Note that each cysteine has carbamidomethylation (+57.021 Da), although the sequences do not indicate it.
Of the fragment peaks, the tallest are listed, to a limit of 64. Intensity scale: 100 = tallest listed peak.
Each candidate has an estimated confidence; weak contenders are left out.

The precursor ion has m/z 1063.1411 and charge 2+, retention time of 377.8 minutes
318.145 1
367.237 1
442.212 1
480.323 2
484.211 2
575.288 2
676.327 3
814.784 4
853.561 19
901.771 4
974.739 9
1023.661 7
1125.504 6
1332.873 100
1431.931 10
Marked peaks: 853.561 y9 | 1023.661 y11 | 1332.873 y14 | 1431.931 y15 | 318.145 b3-18 | 676.327 b7-18
Candidates, best first:
#1 TSFSTGLVPLVGLPLLAAAGLK [60%]
Precursor neutral mass: 2124.268 Da

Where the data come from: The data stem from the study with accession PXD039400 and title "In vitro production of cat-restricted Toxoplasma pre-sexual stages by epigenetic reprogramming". Species in the dataset: Homo sapiens and Toxoplasma gondii RH. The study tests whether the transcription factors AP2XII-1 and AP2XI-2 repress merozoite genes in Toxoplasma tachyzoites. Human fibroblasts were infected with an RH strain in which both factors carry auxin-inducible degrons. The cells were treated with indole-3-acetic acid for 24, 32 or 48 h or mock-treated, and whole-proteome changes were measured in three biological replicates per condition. Sample details: strain: RH AP2XII-1 mAID / AP2XI-2 mAID; material: infected human foreskin fibroblast cells; genotype: AP2XII-1 and AP2XI-2 conditional double knockdown (auxin-inducible degron); treatment: indole-3-acetic acid (AP2 depletion); time: 48 h; medium: DMEM with 10% fetal bovine serum. Digestion protease: trypsin. Instrument of acquisition: Q Exactive HF.